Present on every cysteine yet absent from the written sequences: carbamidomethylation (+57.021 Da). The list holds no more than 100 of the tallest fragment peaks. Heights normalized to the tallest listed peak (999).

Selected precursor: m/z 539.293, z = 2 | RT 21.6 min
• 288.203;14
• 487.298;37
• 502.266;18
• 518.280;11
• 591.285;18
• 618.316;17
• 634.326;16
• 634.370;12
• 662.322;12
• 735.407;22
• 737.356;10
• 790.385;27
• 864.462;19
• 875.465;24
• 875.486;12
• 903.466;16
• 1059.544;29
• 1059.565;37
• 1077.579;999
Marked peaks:
288.203 → y2
487.298 → y4
502.266 → y8-NH3 2+
591.285 → b5
634.326 → a6
634.370 → y5
662.322 → b6
735.407 → y6
790.385 → b7
864.462 → y7
903.466 → b8
1077.579 → p
Candidate sequences:
- GRETFAQLR	90%
Mods: none; Elemental formula: C46H76N16O14; Calculated monoisotopic mass: 1076.5727 Da; Share of listed intensity explained: 90%; Bond coverage: 7 of 8; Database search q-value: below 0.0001; From protein: protein-glutamate O-methyltransferase (CCNA_03586, A0A0H3CBZ1); Organism: Caulobacter vibrioides; Measured neutral mass: 1076.571 Da; Stretches of unproven order: G1-R2

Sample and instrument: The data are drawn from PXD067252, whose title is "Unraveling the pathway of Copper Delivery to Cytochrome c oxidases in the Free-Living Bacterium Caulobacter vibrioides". Taxon: Caulobacter vibrioides NA1000. Proteins were digested with trypsin. Spectra were acquired on timsTOF Pro.